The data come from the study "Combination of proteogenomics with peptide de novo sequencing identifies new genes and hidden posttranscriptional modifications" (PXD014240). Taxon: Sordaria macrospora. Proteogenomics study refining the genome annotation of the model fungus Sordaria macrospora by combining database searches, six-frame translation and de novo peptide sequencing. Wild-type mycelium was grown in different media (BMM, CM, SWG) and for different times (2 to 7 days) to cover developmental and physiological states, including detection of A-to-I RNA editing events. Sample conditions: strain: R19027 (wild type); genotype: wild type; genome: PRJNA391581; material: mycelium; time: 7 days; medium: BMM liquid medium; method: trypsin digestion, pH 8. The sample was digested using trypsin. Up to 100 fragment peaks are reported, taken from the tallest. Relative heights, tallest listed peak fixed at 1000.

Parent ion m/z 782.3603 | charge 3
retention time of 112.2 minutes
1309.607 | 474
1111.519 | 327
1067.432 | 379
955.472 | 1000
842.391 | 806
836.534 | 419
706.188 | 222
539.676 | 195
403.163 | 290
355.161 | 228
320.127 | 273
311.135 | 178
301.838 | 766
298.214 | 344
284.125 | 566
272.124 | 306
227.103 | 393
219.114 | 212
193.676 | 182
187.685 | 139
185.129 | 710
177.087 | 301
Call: AILAGEGDDLPEGAFYMVGDFAS (90%)
Mods: none
Chemical formula: C105H153N23O36S
Calculated mass: 2344.0569 Da
Intensity explained: 62%
Backbone bonds with an ion: 5 of 22
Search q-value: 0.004
Source protein: ATP synthase subunit beta (SMACR_04164, A0A8S8ZKG8)
Residues: 481-503
Annotation: y(2) at 177.09, b(2) at 185.13, AF internal at 219.11, PE internal at 227.10, VGD internal at 272.12, PEG internal at 284.13, b(3) at 298.21, GDF internal at 320.13, PEGA internal at 355.16, MVGD internal at 403.16, b(9) at 842.39, b(10) at 955.47